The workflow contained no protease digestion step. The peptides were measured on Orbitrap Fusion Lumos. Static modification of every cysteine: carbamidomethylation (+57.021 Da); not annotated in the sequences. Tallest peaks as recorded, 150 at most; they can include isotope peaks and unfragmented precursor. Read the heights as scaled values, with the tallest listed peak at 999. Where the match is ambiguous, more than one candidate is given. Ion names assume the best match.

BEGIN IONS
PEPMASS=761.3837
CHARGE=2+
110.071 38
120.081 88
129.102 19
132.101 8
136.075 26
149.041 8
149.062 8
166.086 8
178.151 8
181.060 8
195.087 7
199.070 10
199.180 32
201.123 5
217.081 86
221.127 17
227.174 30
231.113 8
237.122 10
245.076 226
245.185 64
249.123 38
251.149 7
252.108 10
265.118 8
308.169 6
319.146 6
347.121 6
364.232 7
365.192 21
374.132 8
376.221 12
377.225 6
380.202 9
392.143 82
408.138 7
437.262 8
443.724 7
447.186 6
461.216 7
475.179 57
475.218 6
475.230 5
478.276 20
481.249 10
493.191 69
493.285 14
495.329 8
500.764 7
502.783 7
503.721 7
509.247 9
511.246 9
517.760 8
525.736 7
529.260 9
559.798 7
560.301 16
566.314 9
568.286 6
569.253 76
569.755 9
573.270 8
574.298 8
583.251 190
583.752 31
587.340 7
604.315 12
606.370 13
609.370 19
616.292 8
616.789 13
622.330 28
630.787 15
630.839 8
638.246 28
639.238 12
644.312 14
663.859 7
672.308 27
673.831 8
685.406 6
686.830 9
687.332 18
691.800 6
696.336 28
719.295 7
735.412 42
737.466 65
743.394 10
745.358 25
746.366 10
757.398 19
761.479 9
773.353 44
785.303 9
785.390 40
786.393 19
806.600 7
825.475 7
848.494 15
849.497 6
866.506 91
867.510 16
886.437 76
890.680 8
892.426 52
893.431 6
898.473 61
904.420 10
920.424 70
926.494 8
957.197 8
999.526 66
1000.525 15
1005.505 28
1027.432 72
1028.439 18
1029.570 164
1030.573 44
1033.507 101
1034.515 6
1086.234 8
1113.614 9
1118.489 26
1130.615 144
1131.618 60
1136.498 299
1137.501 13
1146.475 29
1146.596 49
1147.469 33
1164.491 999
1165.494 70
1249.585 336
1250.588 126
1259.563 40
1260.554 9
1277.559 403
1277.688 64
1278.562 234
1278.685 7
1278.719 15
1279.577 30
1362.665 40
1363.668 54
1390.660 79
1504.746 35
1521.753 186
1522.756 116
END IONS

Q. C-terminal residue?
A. Leucine or isoleucine, written L/I.

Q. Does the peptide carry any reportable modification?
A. None to report.

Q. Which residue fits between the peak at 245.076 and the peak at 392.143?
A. The peaks are 147.067 apart, matching phenylalanine (F) with residue mass 147.068.

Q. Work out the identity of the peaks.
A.
mz,ion
110.071,imm. H
120.081,imm. F
132.101,y(1)
136.075,imm. Y
195.087,int GH
217.081,a(2)
221.127,int FT-CO
227.174,y(2)-H2O
231.113,int FT-H2O
237.122,int TY-CO
245.076,b(2)
245.185,y(2)
249.123,int FT
251.149,int HL
252.108,int GGH
265.118,int TY
308.169,int GHL
364.232,int HLI
365.192,int GGHL
374.132,b(3)-H2O
380.202,int KGGH
392.143,b(3)
475.179,b(4)-H2O
493.191,b(4)
495.329,y(4)
609.370,y(6)
638.246,b(5)-H2O
686.830,b(12)-H2O++
737.466,y(7)
785.303,b(6)
848.494,y(8)-H2O
849.497,y(8)-H2O iso1
866.506,y(8)
867.510,y(8) iso1
1027.432,b(9)
1028.439,b(9) iso1
1029.570,y(9)
1030.573,y(9) iso1
1130.615,y(10)
1131.618,y(10) iso1
1136.498,a(10)
1137.501,a(10) iso1
1146.475,b(10)-H2O
1147.469,b(10)-NH3
1164.491,b(10)
1165.494,b(10) iso1
1259.563,b(11)-H2O
1277.688,y(11)
1278.685,y(11) iso1
1362.665,a(12)
1363.668,a(12) iso1
1390.660,b(12)
1521.753,prec
1522.756,prec iso1

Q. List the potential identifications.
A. DEFTYEKGGHLIL
Assignment confidence: secure

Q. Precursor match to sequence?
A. The error is +1.1 ppm relative to the theoretical m/z of 761.3828.

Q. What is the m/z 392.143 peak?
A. m/z 392.143 corresponds to b(3), i.e. the first 3 residues (DEF), charge 1+.